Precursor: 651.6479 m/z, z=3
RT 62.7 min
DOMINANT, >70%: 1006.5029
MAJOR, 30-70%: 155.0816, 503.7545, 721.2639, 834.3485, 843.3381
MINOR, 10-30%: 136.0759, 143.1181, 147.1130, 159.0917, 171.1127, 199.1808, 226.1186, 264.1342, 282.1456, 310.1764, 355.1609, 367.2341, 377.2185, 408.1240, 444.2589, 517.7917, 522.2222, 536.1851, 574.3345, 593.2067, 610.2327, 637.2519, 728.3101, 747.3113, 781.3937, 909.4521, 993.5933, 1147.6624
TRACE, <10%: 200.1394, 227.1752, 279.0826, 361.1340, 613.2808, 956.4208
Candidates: {"M(ox)MEQGQILPQEFNMLK": "fair", "MM(ox)EQGQILPQEFNMLK": "speculative"}
Protein: Uncharacterized protein (PSYICH_LOCUS1754, A0A9P0CJC7)
Position in protein: 438-453
Taxon: Psylliodes chrysocephalus
Precursor neutral mass: 1951.922 Da
Assigned peaks for the leading candidate:
y8: 1006.5029
b6: 721.2639
y8^2+: 503.7545
b7: 834.3485
y1: 147.1130
PQ internal: 226.1186
IL-CO internal: 199.1808
y6: 781.3937
PQE internal: 355.1609
b4: 536.1851
y7: 909.4521
b3: 408.1240
PQEFNM internal: 747.3113
b5: 593.2067
b2: 279.0826
IL internal: 227.1752

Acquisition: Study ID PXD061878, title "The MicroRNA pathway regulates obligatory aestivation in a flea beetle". The biological material was derived from Psylliodes chrysocephalus. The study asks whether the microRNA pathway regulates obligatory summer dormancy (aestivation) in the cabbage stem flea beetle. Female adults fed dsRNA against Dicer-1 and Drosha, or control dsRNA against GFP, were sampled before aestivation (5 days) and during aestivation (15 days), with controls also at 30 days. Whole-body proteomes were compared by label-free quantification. Conditions of this sample: material: whole body, adult females (pool of 4). Enzyme used for proteolysis: trypsin. Fragmentation was carried out by HCD, with Q Exactive as the instrument.